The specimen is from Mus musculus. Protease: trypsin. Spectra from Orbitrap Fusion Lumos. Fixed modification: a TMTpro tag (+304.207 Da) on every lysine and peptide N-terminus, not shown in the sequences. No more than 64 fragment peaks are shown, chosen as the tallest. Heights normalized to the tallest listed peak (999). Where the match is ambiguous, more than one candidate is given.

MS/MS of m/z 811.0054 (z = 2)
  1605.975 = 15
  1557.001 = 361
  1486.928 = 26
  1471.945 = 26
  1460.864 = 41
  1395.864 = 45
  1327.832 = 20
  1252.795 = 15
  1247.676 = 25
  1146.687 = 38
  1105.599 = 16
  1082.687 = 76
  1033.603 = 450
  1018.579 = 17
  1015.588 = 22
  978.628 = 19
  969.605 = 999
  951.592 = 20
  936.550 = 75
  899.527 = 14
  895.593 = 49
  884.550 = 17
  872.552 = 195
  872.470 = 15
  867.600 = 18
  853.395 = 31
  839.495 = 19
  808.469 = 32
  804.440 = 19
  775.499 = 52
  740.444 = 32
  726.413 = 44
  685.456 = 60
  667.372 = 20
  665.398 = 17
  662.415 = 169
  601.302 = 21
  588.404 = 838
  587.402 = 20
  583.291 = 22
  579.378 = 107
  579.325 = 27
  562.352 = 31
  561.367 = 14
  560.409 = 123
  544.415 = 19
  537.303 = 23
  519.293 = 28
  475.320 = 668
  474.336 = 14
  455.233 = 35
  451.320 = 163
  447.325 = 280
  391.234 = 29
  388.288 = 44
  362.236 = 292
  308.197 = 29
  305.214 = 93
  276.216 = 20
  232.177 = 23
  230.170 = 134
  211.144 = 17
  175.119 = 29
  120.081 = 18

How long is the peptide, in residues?
The peptide is 9 residues long.

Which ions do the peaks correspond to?
y1 +K at 451.320, y2 +Q at 579.378, y3 +M(ox) at 726.413, y4 +L at 839.495, y5 +P at 936.550, y6 +P at 1033.603, y7 +L at 1146.687, b1 +G at 362.236, b2 +I at 475.320, b3 +L at 588.404, b4 +P at 685.456, b6 +PL at 895.593, y2-H2O at 561.367, y2-NH3 at 562.352, y3-CH4SO at 662.415, y4-CH4SO at 775.499, y5-CH4SO at 872.552, y6-CH4SO at 969.605, y7-CH4SO at 1082.687, b7-CH4SO at 978.628, a2 at 447.325, a3 at 560.409, a6 at 867.600, internal LP at 211.144, internal LPP at 308.197, internal PPLM(ox) at 455.233, internal PPLM(ox)Q at 583.291, tag ion at 305.214

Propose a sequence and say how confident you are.
1. GILPPLM(ox)QK (very strong, 99%)

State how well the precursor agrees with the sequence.
Expected m/z 811.0038; deviation +2.0 ppm.